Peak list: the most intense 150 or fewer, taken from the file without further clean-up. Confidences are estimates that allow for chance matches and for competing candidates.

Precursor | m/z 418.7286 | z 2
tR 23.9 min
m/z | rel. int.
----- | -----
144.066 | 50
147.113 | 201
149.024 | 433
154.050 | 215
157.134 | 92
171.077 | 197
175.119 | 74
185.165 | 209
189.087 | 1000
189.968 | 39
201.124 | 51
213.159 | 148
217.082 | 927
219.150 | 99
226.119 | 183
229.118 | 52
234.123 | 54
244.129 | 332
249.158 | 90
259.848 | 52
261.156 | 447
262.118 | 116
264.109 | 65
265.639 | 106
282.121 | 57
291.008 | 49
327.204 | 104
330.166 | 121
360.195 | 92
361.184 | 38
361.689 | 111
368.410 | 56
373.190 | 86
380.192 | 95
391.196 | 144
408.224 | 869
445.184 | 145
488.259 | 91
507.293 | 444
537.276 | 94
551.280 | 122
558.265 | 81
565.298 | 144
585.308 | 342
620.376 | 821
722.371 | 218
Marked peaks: y1 +K 147.113 | y2 +N 261.156 | y3 +F 408.224 | y4 +V 507.293 | y5 +L 620.376 | b2 +SE 217.082 | b3 +L 330.166 | y2-NH3 244.129 | y3-NH3 391.196 | a2 189.087 | int(LV-CO) 185.165 | int(LV) 213.159 | int(FN-CO) 234.123 | int(FN) 262.118 | int(VFN) 361.184
Peptide: SELVFNK
Certainty: firm, 99%
Lower-ranked matches: none found
Explained intensity: 61%
Bonds covered: 5 of 6
Residues the ladder does not order: S1-E2

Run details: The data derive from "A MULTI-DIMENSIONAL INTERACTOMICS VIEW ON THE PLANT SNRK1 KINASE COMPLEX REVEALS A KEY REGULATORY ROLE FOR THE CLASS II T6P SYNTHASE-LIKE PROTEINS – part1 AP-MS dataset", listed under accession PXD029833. Source organism: Arabidopsis thaliana. The protein sample was treated with trypsin for digestion.